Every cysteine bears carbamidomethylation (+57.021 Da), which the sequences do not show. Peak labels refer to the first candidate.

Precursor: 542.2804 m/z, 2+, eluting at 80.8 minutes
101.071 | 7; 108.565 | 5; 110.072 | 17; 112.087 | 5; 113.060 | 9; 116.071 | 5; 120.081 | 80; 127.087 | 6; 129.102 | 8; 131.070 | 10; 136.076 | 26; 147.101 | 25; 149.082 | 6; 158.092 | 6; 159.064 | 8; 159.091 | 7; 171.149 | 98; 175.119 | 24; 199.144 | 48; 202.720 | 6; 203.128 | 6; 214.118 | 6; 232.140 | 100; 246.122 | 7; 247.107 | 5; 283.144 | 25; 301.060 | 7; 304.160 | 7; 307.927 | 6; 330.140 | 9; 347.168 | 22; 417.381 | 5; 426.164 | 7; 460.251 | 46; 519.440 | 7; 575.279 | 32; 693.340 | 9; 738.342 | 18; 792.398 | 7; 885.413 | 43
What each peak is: 175.119 -> y1 +R | 232.140 -> y2 +G | 347.168 -> y3 +N[Deamidated] | 460.251 -> y4 +L | 575.279 -> y5 +D | 738.342 -> y6 +Y | 885.413 -> y7 +F | 199.144 -> b2 +VV | 158.092 -> y1-NH3 | 330.140 -> y3-NH3 | 171.149 -> a2 | 426.164 -> internal-FYD | 112.087 -> Imm-R-NH3 | 120.081 -> Imm-F | 136.076 -> Imm-Y
Call: VVFYDLN[Deamidated]GR (99%)
PTMs: deamidation on N7; Molecular formula: C50H74N12O15; Monoisotopic mass: 1082.5397 Da; Precursor mass error: +6.1 ppm; Explained intensity: 72%; Cleavages seen: 7 of 8; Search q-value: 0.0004; Protein match: Intraflagellar transport protein 172 (IFT172, Q5DM57); Position in protein: 224-232; Organism: Chlamydomonas reinhardtii; Measured neutral mass: 1082.546 Da

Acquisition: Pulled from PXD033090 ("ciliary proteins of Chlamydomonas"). Organism: Chlamydomonas reinhardtii. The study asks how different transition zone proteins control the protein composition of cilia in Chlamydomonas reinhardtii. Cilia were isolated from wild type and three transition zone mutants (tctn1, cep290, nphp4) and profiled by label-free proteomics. Experimental condition: strain: 21gr (CC-1690, mt+); genotype: wild type; material: cilia. Protease for the digest: trypsin. MS/MS on Q Exactive HF, fragmentation by HCD.